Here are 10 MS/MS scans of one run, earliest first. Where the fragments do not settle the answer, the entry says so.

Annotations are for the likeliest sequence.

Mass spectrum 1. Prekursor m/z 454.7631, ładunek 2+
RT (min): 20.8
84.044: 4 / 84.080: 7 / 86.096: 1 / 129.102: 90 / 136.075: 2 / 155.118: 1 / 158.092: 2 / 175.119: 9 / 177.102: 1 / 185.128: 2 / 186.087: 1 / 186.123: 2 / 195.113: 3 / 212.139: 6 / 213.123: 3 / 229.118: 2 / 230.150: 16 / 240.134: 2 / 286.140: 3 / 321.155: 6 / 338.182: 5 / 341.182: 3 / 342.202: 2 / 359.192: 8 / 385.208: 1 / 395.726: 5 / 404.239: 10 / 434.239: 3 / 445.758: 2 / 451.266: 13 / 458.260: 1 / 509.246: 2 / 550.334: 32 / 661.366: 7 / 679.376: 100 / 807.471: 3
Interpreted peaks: 175.119 (y1+ +R); 338.182 (y2+ +Y); 451.266 (y3+ +I); 550.334 (y4+ +V); 679.376 (y5+ +E); 807.471 (y6+ +K); 404.239 (y6++); 230.150 (b2+ +TK); 359.192 (b3+ +E); 458.260 (b4+ +V); 158.092 (y1-NH3+); 321.155 (y2-NH3+); 434.239 (y3-NH3+); 661.366 (y5-H2O+); 395.726 (y6-NH3++); 212.139 (b2-H2O+); 213.123 (b2-NH3+); 341.182 (b3-H2O+); 445.758 (precursor-H2O++); 229.118 (int. EV); 342.202 (int. EVI); 84.044 (imm(E-H2O)); 84.080 (imm(K-NH3)); 86.096 (imm(L/I)); 136.075 (imm(Y))
First choice: TKEVIYR
Assignment confidence: near certain
Not ruled out: none in contention
Precursor error: -1.2 ppm; Matched intensity: 70%

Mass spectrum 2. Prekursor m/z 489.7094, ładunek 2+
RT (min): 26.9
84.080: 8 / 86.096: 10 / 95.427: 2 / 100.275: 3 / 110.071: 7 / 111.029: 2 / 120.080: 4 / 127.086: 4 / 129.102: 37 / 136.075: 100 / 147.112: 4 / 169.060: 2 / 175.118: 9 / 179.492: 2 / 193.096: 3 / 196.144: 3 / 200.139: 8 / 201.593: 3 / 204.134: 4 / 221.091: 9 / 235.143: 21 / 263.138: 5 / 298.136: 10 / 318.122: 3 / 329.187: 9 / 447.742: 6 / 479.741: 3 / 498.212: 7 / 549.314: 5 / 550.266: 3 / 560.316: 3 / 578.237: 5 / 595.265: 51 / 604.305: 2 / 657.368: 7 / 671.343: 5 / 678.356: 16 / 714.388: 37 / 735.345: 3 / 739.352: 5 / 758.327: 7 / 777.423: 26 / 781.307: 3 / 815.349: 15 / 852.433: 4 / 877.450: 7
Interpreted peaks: 175.118 (y1+ +R); 498.212 (y3+ +YC(+57.02)); 595.265 (y4+ +P); 298.136 (y4++); 758.327 (y5+ +Y); 815.349 (y6+ +G); 221.091 (b2+ +YG); 318.122 (y2-NH3+); 578.237 (y4-NH3+); 193.096 (a2+); 136.075 (imm(Y))
First choice: YGYPYC(+57.02)R
Assignment confidence: near certain
Not ruled out: none in contention
Precursor error: -2.3 ppm; Matched intensity: 44%
Probably mixed in: VYGPSNIAR [z=2] - 263.138 (b2+); 560.316 (y5+); 657.368 (y6+); 714.388 (y7+); 877.450 (y8+)

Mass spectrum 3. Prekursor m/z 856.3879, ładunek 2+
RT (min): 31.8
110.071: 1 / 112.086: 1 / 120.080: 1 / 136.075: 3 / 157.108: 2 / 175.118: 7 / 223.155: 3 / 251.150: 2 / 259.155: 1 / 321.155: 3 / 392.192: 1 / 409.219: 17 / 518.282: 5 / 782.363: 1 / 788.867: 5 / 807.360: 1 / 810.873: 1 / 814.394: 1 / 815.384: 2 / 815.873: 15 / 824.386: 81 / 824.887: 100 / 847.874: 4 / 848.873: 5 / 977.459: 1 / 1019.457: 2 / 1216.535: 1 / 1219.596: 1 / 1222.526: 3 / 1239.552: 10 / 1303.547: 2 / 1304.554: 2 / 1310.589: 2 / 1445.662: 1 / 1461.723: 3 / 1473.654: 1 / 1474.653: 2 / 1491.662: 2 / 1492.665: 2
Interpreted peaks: 175.118 (y1+ +R); 409.219 (y3+ +AY); 1019.457 (y8+); 1303.547 (b10+); 157.108 (y1-H2O+); 321.155 (y2-NH3+); 392.192 (y3-NH3+); 1216.535 (y10-CH4SO+); 1491.662 (y12-CH4SO+); 814.394 (b7-CH4SO+); 977.459 (b8-CH4SO+); 1239.552 (b10-CH4SO+); 1310.589 (b11-CH4SO+); 1473.654 (b12-CH4SO+); 824.386 (precursor-CH4SO++); 847.874 (precursor-NH3++); 112.086 (imm(R-NH3)); 120.080 (imm(F)); 136.075 (imm(Y)); 824.887 (precursor-CH4SO++ iso1); 1304.554 (b10+ iso1); 1474.653 (b12-CH4SO+ iso1); 1492.665 (y12-CH4SO+ iso1)
First choice: RFQNM(+15.99)ANYFDAYR
Assignment confidence: very likely
Not ruled out: none in contention
Precursor error: +2.3 ppm; Matched intensity: 83%

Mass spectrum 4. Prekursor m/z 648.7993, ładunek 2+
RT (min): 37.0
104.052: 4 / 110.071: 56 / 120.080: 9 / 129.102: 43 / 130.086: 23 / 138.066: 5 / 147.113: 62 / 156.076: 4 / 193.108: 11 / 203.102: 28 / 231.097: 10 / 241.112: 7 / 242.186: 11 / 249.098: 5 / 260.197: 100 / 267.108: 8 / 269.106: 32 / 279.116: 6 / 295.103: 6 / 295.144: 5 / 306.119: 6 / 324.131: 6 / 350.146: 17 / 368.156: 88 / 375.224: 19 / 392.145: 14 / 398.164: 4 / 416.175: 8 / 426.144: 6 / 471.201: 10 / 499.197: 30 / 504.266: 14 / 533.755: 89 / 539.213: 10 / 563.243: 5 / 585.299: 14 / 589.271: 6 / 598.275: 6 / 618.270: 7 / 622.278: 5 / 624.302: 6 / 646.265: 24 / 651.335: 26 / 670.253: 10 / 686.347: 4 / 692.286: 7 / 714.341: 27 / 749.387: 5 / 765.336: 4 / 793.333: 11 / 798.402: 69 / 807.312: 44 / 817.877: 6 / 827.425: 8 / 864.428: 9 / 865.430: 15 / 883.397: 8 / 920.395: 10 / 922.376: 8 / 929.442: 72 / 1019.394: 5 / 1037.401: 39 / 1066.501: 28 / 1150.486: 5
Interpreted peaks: 147.113 (y1+ +K); 260.197 (y2+ +L); 375.224 (y3+ +D); 504.266 (y4+ +E); 651.335 (y5+ +F); 798.402 (y6+ +F); 929.442 (y7+ +M); 1066.501 (y8+ +H); 533.755 (y8++); 598.275 (y9++ +E); 231.097 (b2+ +TE); 368.156 (b3+ +H); 499.197 (b4+ +M); 646.265 (b5+ +F); 793.333 (b6+ +F); 922.376 (b7+ +E); 1037.401 (b8+ +D); 1150.486 (b9+ +L); 129.102 (y1-H2O+); 130.086 (y1-NH3+); 242.186 (y2-H2O+); 589.271 (y9-H2O++); 350.146 (b3-H2O+); 1019.394 (b8-H2O+); 203.102 (a2+); 471.201 (a4+); 618.270 (a5+); 765.336 (a6+); 241.112 (int. HM-CO); 249.098 (int. EH-H2O); 267.108 (int. EH); 269.106 (int. HM); 279.116 (int. MF); 295.144 (int. FF); 392.145 (int. FED); 416.175 (int. HMF); 539.213 (int. FFED); 563.243 (int. HMFF); 104.052 (imm(M)); 110.071 (imm(H)); 120.080 (imm(F))
First choice: TEHMFFEDLK
Assignment confidence: near certain
Not ruled out: none in contention
Precursor error: -1.2 ppm; Matched intensity: 82%

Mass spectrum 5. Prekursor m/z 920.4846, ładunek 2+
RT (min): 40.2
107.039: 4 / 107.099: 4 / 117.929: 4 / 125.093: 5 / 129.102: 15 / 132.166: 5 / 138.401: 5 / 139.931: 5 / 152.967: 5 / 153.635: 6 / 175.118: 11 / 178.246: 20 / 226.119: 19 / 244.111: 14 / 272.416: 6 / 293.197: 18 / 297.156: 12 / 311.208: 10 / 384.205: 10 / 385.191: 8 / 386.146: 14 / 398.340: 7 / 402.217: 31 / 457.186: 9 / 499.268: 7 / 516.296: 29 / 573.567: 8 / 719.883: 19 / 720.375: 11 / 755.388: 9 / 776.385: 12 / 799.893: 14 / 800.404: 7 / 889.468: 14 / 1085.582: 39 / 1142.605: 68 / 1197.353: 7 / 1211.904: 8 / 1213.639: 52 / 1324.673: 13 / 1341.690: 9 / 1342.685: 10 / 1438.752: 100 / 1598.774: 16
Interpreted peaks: 175.118 (y1+ +R); 516.296 (y4+ +PIM); 776.385 (y6+ +ME); 889.468 (y7+ +L); 1085.582 (y9+ +PV); 1142.605 (y10+ +G); 1213.639 (y11+ +A); 1341.690 (y12+ +Q); 1438.752 (y13+ +P); 719.883 (y13++); 1598.774 (y14+ +C(+57.02)); 799.893 (y14++); 402.217 (b3+ +KLC(+57.02)); 499.268 (b4+ +P); 755.388 (b7+ +QAG); 1324.673 (b12+); 384.205 (b3-H2O+); 385.191 (b3-NH3+); 226.119 (int. PQ); 297.156 (int. PQA); 386.146 (int. C(+57.02)PQ); 457.186 (int. C(+57.02)PQA); 1342.685 (y12+ iso1)
First choice: KLC(+57.02)PQAGPVLMEPIMR
Assignment confidence: near certain
Not ruled out: none in contention
Precursor error: -1.2 ppm; Matched intensity: 75%; Protein's organism: Prevotella intermedia

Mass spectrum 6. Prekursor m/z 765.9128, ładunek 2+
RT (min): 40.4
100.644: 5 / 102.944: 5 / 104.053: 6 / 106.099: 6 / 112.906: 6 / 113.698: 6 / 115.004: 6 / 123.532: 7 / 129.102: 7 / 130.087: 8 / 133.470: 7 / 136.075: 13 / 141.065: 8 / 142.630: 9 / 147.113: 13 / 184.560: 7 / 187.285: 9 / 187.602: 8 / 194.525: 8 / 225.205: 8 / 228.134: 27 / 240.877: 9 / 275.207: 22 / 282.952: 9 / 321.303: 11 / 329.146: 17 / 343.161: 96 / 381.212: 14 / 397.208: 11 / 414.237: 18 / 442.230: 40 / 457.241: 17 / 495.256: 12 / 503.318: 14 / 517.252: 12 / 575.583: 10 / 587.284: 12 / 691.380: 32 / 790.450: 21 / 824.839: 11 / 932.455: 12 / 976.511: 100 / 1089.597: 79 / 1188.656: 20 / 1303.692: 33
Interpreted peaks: 147.113 (y1+ +K); 275.207 (y2+ +K); 503.318 (y4+ +LD); 691.380 (y6+ +GM); 790.450 (y7+ +V); 976.511 (y9+ +GE); 1089.597 (y10+ +L); 1188.656 (y11+ +V); 1303.692 (y12+ +D); 228.134 (b2+ +IN); 343.161 (b3+ +D); 442.230 (b4+ +V); 129.102 (y1-H2O+); 130.087 (y1-NH3+); 414.237 (a4+); 329.146 (int. NDV); 104.053 (imm(M))
First choice: INDVLGEVGMLDKK
Assignment confidence: near certain
Not ruled out: none in contention
Precursor error: -0.8 ppm; Matched intensity: 68%

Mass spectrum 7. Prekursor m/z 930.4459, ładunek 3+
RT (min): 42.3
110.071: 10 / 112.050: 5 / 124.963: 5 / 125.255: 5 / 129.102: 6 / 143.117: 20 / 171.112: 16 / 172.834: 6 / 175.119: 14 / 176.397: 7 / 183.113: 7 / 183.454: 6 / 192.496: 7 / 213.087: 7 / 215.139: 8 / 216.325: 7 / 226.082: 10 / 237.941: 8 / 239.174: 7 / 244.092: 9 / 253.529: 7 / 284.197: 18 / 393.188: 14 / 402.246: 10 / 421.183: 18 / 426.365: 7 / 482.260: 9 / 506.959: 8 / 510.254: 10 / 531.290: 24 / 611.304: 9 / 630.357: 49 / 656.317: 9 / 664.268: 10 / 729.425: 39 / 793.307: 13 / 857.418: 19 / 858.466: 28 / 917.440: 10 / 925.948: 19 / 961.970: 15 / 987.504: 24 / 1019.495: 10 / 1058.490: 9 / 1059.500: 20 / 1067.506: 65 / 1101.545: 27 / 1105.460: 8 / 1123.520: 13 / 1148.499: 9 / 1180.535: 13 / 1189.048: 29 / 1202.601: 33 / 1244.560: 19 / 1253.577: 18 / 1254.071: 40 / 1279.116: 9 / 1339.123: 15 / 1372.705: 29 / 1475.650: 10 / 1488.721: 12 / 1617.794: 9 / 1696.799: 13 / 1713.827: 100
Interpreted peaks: 175.119 (y1+ +R); 402.246 (y3+ +NL); 531.290 (y4+ +E); 630.357 (y5+ +V); 729.425 (y6+ +V); 858.466 (y7+ +E); 987.504 (y8+ +E); 1101.545 (y9+ +N); 1202.601 (y10+ +T); 1372.705 (y12+ +GL); 1713.827 (y15+ +PED); 857.418 (y15++); 925.948 (y16++ +H); 1067.506 (y19++ +PDA); 1189.048 (y21++ +NE); 1253.577 (y22++ +E); 171.112 (b2+ +LG); 284.197 (b3+ +I); 1696.799 (y15-NH3+); 917.440 (y16-NH3++); 1123.520 (y20-NH3++); 1180.535 (y21-NH3++); 1244.560 (y22-H2O++); 510.254 (b5-NH3+); 1058.490 (b10-H2O+); 143.117 (a2+); 213.087 (int. PD); 215.139 (int. LT); 226.082 (int. EN-H2O); 244.092 (int. EN); 421.183 (int. PDAH); 110.071 (imm(H)); 1254.071 (y22++ iso1)
First choice: LGIENEPDAHPEDGLTNEEVVENLR
Assignment confidence: near certain
Not ruled out: none in contention
Precursor error: +0.3 ppm; Matched intensity: 73%

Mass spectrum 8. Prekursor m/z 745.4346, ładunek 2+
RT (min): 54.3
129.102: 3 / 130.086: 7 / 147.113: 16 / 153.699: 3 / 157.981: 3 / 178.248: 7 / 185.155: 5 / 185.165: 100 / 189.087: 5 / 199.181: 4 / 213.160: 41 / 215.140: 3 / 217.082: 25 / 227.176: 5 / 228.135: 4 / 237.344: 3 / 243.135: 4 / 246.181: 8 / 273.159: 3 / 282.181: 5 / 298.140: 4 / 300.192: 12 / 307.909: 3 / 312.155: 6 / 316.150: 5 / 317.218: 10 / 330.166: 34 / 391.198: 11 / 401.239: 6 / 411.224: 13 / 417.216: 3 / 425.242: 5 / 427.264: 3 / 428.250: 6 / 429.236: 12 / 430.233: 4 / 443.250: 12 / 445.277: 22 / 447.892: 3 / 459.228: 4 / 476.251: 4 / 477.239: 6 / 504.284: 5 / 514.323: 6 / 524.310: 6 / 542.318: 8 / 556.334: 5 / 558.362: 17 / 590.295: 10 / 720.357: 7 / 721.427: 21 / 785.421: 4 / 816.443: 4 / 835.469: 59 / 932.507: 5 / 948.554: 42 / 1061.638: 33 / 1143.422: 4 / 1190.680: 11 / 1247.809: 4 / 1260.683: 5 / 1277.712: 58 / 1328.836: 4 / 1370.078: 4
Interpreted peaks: 147.113 (y1+ +K); 246.181 (y2+ +V); 317.218 (y3+ +A); 445.277 (y4+ +Q); 558.362 (y5+ +I); 721.427 (y6+ +Y); 835.469 (y7+ +N); 948.554 (y8+ +L); 1061.638 (y9+ +L); 1190.680 (y10+ +E); 1277.712 (y11+ +S); 213.160 (b2+ +LV); 300.192 (b3+ +S); 429.236 (b4+ +E); 542.318 (b5+ +L); 932.507 (b8+ +LNY); 129.102 (y1-H2O+); 130.086 (y1-NH3+); 427.264 (y4-H2O+); 428.250 (y4-NH3+); 1260.683 (y11-NH3+); 282.181 (b3-H2O+); 411.224 (b4-H2O+); 524.310 (b5-H2O+); 185.165 (a2+); 401.239 (a4+); 514.323 (a5+); 189.087 (int. SE-CO); 199.181 (int. LL-CO); 215.140 (int. EL-CO); 217.082 (int. SE); 227.176 (int. LL); 228.135 (int. LN); 243.135 (int. EL); 298.140 (int. VSE-H2O); 312.155 (int. SEL-H2O); 316.150 (int. VSE); 330.166 (int. SEL); 391.198 (int. LNY); 443.250 (int. SELL); 476.251 (int. YIQA); 504.284 (int. LLNY)
First choice: LVSELLNYIQAVK
Assignment confidence: near certain
Not ruled out: none in contention
Precursor error: -0.4 ppm; Matched intensity: 87%

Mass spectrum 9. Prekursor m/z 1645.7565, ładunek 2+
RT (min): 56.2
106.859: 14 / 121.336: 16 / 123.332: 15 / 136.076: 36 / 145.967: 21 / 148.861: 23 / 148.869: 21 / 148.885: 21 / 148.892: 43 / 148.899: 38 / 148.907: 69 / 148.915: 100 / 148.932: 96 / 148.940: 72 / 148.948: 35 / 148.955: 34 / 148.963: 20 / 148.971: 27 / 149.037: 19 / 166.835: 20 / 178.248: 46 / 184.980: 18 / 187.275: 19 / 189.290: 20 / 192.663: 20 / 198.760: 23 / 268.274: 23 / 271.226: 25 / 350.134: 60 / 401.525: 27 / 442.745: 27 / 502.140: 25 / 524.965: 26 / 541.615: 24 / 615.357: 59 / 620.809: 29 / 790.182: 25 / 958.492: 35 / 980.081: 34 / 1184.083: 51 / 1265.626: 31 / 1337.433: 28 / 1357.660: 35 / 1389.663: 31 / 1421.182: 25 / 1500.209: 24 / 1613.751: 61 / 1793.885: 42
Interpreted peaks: 615.357 (y6+); 958.492 (y9+ +VED); 1389.663 (y25++); 350.134 (b3+ +DAY); 1793.885 (y17-CH4SO+); 1357.660 (y25-CH4SO++); 1613.751 (precursor-CH4SO++); 136.076 (imm(Y))
First choice: DAYYPSYPFTLDGPM(+15.99)FHNSIVEDALANAR
Assignment confidence: toss-up
Not ruled out: none in contention

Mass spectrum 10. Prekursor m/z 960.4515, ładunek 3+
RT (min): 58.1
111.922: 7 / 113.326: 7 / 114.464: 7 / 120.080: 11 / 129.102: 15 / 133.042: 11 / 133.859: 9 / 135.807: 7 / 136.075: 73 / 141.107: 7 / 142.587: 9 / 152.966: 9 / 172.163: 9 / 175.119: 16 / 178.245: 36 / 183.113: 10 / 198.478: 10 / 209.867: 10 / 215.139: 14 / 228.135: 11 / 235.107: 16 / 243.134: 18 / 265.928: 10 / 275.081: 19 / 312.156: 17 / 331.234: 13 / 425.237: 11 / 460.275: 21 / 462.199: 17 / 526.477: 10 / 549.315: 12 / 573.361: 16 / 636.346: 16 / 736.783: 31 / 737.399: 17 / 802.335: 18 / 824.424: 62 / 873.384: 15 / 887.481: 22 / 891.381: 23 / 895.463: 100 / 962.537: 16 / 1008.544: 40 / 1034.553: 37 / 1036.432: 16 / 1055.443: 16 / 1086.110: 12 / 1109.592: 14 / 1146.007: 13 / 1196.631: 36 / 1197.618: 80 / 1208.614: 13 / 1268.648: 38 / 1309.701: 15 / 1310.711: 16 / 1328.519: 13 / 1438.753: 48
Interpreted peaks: 331.234 (y3+ +LAK); 460.275 (y4+ +E); 573.361 (y5+ +I); 887.481 (y8+ +DQA); 1034.553 (y9+ +F); 1197.618 (y10+ +Y); 1268.648 (y11+ +A); 1438.753 (y13+ +GL); 891.381 (b8+); 1328.519 (b11+ +YC(+57.02)N); 129.102 (y1-H2O+); 235.107 (b4-H2O++); 802.335 (b7-H2O+); 1036.432 (b9-H2O+); 462.199 (int. FDQA); 120.080 (imm(F)); 133.042 (imm(C(cam))); 136.075 (imm(Y))
First choice: ENDKFADAYC(+57.02)NIGLAYFDQAIELAK
Assignment confidence: very likely
Not ruled out: none in contention
Precursor error: -5.4 ppm; Matched intensity: 41%

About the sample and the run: Taxonomy: Prevotella intermedia ATCC 25611 = DSM 20706. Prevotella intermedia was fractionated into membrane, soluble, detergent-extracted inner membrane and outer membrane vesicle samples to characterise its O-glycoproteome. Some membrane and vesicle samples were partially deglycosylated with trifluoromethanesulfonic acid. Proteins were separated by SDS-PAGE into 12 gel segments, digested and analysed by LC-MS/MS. Sample details: strain: ATCC 25611. Enzymatic digestion was performed using trypsin. The peptides were measured on Orbitrap Fusion Lumos.